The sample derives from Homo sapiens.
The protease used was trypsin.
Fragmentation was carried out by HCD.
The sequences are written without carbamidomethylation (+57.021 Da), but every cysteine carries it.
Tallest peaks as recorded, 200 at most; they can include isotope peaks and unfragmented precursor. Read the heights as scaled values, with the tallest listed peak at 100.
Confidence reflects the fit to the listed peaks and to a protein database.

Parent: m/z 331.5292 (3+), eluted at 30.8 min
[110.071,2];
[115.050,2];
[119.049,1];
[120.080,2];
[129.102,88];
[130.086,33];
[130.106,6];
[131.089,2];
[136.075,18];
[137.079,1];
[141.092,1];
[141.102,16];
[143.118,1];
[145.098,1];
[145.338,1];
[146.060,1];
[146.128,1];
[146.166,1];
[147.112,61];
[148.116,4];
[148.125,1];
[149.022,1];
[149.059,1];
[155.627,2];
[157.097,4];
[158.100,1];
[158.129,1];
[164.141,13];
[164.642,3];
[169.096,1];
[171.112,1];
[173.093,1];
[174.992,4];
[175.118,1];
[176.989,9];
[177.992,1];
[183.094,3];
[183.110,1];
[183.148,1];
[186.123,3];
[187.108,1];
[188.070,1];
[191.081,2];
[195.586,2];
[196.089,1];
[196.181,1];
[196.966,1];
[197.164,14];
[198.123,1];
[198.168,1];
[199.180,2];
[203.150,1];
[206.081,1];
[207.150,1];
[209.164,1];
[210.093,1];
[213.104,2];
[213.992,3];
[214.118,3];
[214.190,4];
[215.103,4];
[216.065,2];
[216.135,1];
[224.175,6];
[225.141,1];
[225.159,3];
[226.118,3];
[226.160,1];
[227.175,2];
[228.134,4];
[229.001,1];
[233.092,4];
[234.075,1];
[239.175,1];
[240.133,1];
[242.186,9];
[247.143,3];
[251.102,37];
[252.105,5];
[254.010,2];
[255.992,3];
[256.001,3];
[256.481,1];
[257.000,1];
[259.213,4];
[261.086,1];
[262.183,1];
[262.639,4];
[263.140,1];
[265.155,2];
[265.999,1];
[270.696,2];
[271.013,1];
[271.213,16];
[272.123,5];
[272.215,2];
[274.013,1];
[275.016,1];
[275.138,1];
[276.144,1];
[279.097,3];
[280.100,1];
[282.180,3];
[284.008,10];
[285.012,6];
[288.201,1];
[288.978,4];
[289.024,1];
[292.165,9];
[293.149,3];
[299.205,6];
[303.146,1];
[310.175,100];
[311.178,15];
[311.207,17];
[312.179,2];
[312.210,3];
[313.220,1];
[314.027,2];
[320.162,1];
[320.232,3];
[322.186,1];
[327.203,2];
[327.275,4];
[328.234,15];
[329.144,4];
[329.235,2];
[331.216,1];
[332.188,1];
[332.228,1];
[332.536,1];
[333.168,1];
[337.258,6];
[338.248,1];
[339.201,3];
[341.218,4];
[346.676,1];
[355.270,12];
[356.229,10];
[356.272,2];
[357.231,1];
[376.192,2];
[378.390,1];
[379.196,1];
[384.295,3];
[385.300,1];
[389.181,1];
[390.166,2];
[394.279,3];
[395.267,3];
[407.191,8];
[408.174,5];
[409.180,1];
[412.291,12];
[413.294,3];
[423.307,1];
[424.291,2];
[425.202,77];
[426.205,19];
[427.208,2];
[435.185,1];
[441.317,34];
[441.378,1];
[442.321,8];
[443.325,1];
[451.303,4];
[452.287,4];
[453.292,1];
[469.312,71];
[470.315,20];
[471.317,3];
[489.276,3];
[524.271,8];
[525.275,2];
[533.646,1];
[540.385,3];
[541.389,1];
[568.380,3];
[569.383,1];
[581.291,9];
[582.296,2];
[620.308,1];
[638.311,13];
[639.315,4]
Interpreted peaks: 115.050 = internal-GG, 129.102 = y(1)-18, 130.086 = y(1)-17, 130.106 = y(1)-18 isotope, 131.089 = y(1)-17 isotope, 136.075 = imm. Y, 137.079 = imm. Y isotope, 143.118 = internal-IG-28, 147.112 = y(1), 148.116 = y(1) isotope, 157.097 = internal-GV, 158.100 = internal-GV isotope, 171.112 = internal-IG, 187.108 = internal-VD-28, 199.180 = internal-II-28, 213.104 = y(3)^2+, 214.118 = internal-GGV, 214.190 = a(2), 215.103 = internal-VD, 224.175 = b(2)-18, 225.159 = b(2)-17, 226.160 = b(2)-17 isotope, 227.175 = internal-II, 228.134 = internal-IGG, 242.186 = b(2), 251.102 = internal-DY-28, 252.105 = internal-DY-28 isotope, 262.639 = y(4)^2+, 263.140 = y(4)^2+ isotope, 272.123 = internal-GVD, 279.097 = internal-DY, 280.100 = internal-DY isotope, 292.165 = y(2)-18, 293.149 = y(2)-17, 310.175 = y(2), 311.178 = y(2) isotope, 312.179 = y(2) 2nd isotope, 327.203 = internal-IGGV, 327.275 = a(3), 329.144 = internal-GGVD, 337.258 = b(3)-18, 341.218 = internal-IIGG, 355.270 = b(3), 356.272 = b(3) isotope, 384.295 = a(4), 385.300 = a(4) isotope, 394.279 = b(4)-18, 395.267 = b(4)-17, 407.191 = y(3)-18, 408.174 = y(3)-17, 409.180 = y(3)-17 isotope, 412.291 = b(4), 413.294 = b(4) isotope, 425.202 = y(3), 426.205 = y(3) isotope, 427.208 = y(3) 2nd isotope, 435.185 = internal-GVDY, 441.317 = a(5), 442.321 = a(5) isotope, 443.325 = a(5) 2nd isotope, 451.303 = b(5)-18, 452.287 = b(5)-17, 453.292 = b(5)-17 isotope, 469.312 = b(5), 470.315 = b(5) isotope, 471.317 = b(5) 2nd isotope, 524.271 = y(4), 525.275 = y(4) isotope, 540.385 = a(6), 541.389 = a(6) isotope, 568.380 = b(6), 569.383 = b(6) isotope, 581.291 = y(5), 582.296 = y(5) isotope, 620.308 = y(6)-18, 638.311 = y(6), 639.315 = y(6) isotope
Possible identities:
  KIIGGVDYK - 99%
Modified residues: none
Elemental formula: C46H77N11O13
Precursor mass error: -4.5 ppm
Share of listed intensity explained: 76%
Cleavages seen: 7 of 8
Organism: Homo sapiens
Neutral mass: 991.566 Da